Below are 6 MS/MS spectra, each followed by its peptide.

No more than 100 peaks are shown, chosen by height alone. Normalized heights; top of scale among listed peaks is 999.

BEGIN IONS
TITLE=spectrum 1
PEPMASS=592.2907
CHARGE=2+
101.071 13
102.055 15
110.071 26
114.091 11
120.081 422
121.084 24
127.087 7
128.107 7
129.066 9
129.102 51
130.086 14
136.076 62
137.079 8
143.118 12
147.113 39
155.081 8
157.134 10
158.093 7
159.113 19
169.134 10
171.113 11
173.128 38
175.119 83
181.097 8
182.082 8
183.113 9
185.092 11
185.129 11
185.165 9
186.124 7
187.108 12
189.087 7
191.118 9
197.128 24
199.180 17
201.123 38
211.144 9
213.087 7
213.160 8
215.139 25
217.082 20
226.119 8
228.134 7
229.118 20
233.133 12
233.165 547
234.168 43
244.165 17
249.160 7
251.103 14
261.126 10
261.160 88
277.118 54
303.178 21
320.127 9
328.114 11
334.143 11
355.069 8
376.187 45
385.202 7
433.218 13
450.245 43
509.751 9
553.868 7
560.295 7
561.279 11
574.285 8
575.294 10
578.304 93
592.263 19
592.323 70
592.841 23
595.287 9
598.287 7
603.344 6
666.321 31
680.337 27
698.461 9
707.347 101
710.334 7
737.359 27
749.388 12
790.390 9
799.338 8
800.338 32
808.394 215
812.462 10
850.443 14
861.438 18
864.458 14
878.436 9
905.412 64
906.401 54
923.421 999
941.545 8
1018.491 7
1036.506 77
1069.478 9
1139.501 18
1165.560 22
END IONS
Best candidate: FIDTEQFQR
Chance of being right: 99%
Competing matches: nothing close
Elemental formula: C53H78N14O17
Explained intensity: 73%
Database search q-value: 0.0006
Observed mass: 1182.567 Da
Order not shown by the fragments: none
Fragment ions: 175.12 y1, 303.18 y2, 450.25 y3, 578.30 y4, 707.35 y5, 808.39 y6, 923.42 y7, 1036.51 y8, 261.16 b2, 376.19 b3, 158.09 y1-NH3, 433.22 y3-NH3, 560.30 y4-H2O, 561.28 y4-NH3, 790.39 y6-H2O, 905.41 y7-H2O, 906.40 y7-NH3, 1018.49 y8-H2O, 509.75 y8-H2O++, 233.17 a2, 189.09 internal DT-CO, 201.12 internal ID-CO, 217.08 internal DT, 229.12 internal ID, 101.07 Q immonium, 102.06 E immonium, 120.08 F immonium, 121.08 F immonium M+1, 234.17 a2 M+1

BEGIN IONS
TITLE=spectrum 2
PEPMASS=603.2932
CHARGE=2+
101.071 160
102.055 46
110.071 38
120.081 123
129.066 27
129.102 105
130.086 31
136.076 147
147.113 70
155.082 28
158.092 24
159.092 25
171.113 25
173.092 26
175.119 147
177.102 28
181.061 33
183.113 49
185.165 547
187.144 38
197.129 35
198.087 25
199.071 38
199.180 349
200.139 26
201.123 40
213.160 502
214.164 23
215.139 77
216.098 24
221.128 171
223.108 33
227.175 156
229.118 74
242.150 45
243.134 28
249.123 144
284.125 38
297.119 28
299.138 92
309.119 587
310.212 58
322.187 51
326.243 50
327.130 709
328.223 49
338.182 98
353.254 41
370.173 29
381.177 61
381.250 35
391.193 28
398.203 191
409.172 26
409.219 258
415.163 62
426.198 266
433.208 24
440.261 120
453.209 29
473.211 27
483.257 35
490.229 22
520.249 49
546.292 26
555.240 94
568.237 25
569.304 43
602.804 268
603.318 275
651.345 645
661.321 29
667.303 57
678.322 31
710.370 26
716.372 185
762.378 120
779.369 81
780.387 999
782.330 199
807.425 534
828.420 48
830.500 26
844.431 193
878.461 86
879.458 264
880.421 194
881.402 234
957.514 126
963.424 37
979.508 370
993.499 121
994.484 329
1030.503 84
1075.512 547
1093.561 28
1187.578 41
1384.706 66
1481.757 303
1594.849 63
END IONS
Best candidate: [Gln->pyro-Glu]-QSQVELESFR
Chance of being right: 99%
Competing matches: nothing close
Elemental formula: C52H80N14O19
Explained intensity: 37%
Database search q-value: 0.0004
Protein: Coilin (A0A650DI44)
Observed mass: 1204.572 Da
Order not shown by the fragments: Q1-S2, L6-E7
Fragment ions: 175.12 y1, 322.19 y2, 409.22 y3, 651.35 y5, 780.39 y6, 879.46 y7, 199.07 b2, 327.13 b3, 426.20 b4, 555.24 b5, 158.09 y1-NH3, 520.25 y4-H2O, 762.38 y6-H2O, 181.06 b2-H2O, 309.12 b3-H2O, 409.17 b4-NH3, 299.14 a3, 398.20 a4, 101.07 Q immonium, 102.06 E immonium, 120.08 F immonium

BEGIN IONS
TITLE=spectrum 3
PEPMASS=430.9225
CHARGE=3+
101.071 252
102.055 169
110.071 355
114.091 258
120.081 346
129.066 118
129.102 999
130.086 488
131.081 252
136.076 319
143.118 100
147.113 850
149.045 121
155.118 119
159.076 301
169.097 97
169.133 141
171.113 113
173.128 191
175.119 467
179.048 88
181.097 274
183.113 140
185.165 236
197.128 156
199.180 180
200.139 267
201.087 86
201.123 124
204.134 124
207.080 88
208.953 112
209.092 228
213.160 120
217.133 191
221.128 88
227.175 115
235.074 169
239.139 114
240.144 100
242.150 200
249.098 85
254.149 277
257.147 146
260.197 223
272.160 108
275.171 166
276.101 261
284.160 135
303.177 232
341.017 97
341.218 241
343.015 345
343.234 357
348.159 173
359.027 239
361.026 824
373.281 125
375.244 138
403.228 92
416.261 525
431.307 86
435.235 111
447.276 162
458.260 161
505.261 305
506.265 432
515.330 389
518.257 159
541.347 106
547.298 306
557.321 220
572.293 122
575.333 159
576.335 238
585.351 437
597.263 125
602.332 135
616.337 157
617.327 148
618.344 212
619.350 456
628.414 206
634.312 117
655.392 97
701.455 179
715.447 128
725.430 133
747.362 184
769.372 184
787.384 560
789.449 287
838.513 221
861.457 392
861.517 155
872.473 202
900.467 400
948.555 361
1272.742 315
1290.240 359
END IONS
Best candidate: QPVQHSQILLK
Chance of being right: 99%
Competing matches: nothing close
Elemental formula: C58H99N17O16
Explained intensity: 24%
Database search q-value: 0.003
Observed mass: 1289.746 Da
Order not shown by the fragments: Q1-Q4, S6-I8
Fragment ions: 147.11 y1, 260.20 y2, 373.28 y3, 701.46 y6, 838.51 y7, 129.10 y1-H2O, 130.09 y1-NH3, 948.56 y8-H2O, 209.09 b2-NH3, 435.24 b4-H2O, 572.29 b5-H2O, 787.38 b7-H2O, 900.47 b8-H2O, 101.07 a1, 110.07 H immonium

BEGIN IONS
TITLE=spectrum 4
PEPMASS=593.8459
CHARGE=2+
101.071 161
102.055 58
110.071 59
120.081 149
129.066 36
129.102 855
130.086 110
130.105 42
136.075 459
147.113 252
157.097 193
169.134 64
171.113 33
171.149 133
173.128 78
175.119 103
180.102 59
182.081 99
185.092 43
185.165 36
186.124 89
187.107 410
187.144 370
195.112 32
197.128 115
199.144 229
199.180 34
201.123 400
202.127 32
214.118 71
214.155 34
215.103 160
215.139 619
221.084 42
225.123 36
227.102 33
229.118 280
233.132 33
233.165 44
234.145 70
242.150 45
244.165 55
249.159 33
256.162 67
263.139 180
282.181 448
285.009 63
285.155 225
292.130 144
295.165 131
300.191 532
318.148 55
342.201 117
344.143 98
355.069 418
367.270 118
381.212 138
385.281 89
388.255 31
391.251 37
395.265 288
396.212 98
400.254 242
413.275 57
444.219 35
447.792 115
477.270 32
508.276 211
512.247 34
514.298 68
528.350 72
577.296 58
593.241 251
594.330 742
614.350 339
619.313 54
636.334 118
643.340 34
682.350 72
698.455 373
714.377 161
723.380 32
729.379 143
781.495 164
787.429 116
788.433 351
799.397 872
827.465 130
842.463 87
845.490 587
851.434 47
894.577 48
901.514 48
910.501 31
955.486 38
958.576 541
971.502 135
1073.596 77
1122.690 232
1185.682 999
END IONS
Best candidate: DIIM[Oxidation]GIKPGVK
Chance of being right: 98%
Competing matches: nothing close
Elemental formula: C53H95N13O15S
Explained intensity: 24%
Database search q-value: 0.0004
Observed mass: 1185.677 Da
Order not shown by the fragments: D1-I2, G5-I6, P8-V10
Fragment ions: 147.11 y1, 400.25 y4, 528.35 y5, 698.46 y7, 845.49 y8, 958.58 y9, 229.12 b2, 342.20 b3, 129.10 y1-H2O, 130.09 y1-NH3, 256.16 y5-NH3++, 781.50 y8-CH4SO, 894.58 y9-CH4SO, 201.12 a2, 130.11 y1-H2O M+1, 202.13 a2 M+1

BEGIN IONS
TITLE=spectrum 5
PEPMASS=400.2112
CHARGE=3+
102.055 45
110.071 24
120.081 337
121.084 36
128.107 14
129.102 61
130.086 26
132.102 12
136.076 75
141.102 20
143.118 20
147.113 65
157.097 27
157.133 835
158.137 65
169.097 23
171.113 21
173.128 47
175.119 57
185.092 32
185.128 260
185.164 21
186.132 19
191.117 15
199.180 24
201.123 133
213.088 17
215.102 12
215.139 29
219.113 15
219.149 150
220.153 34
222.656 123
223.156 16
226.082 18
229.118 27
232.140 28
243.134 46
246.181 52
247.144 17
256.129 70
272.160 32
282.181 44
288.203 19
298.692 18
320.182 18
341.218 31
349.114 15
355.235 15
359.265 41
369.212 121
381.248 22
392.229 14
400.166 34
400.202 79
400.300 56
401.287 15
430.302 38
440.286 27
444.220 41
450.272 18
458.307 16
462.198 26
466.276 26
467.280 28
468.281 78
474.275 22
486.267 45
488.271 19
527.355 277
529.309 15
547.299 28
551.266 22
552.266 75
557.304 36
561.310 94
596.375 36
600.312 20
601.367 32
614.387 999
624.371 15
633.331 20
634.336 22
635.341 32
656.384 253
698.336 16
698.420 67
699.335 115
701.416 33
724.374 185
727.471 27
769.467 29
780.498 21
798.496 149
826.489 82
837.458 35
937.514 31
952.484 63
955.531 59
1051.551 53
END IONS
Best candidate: ENEGIPDLRR
Chance of being right: 90%
Competing matches: nothing close
Elemental formula: C49H83N17O18
Explained intensity: 11%
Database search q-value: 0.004
Observed mass: 1197.612 Da
Order not shown by the fragments: E1-N2, P6-D7, L8-R9
Fragment ions: 175.12 y1, 222.66 y3++, 656.38 y5, 769.47 y6, 826.49 y7, 955.53 y8, 320.18 y5-NH3++, 937.51 y8-H2O, 226.08 b2-H2O, 102.06 a1, 223.16 y3++ M+1

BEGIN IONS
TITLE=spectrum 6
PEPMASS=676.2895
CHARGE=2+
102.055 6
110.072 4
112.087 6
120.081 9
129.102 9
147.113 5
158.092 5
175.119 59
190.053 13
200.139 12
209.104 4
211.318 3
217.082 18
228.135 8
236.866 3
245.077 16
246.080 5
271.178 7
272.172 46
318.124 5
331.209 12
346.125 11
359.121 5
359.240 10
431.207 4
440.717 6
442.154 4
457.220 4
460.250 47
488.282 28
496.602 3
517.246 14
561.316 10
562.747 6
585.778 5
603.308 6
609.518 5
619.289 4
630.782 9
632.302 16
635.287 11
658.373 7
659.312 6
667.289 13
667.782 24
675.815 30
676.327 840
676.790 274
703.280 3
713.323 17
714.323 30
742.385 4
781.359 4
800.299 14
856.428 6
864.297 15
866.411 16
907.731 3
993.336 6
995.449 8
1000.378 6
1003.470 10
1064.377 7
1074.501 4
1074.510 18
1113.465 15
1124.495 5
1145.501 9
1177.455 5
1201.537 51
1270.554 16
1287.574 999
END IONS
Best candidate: [Acetyl]-M[Oxidation]EC[Carbamidomethyl]NRDEALR
Chance of being right: 90%
Competing matches: nothing close
Elemental formula: C51H86N18O21S2
Explained intensity: 10%
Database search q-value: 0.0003
Observed mass: 1350.564 Da
Order not shown by the fragments: C3-R5
Fragment ions: 175.12 y1, 359.24 y3, 488.28 y4, 603.31 y5, 517.25 y8++, 190.05 b1, 864.30 b6, 993.34 b7, 1064.38 b8, 1177.46 b9, 158.09 y1-NH3, 271.18 y2-NH3, 742.39 y6-NH3, 856.43 y7-NH3, 1145.50 y9-NH3, 800.30 b6-CH4SO, 1000.38 b8-CH4SO, 1113.47 b9-CH4SO, 667.29 prec-H2O++, 667.78 prec-NH3++, 102.06 E immonium, 112.09 R-NH3 immonium

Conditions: This sample is of Nicotiana benthamiana origin. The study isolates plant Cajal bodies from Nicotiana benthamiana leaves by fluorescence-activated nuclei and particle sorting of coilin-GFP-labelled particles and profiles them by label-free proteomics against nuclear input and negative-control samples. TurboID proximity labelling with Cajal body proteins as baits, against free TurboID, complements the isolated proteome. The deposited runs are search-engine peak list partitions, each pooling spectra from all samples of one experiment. The proteins underwent trypsin digestion. Fragment m/z values are singly charged equivalents where a charge could be assigned, and as recorded otherwise.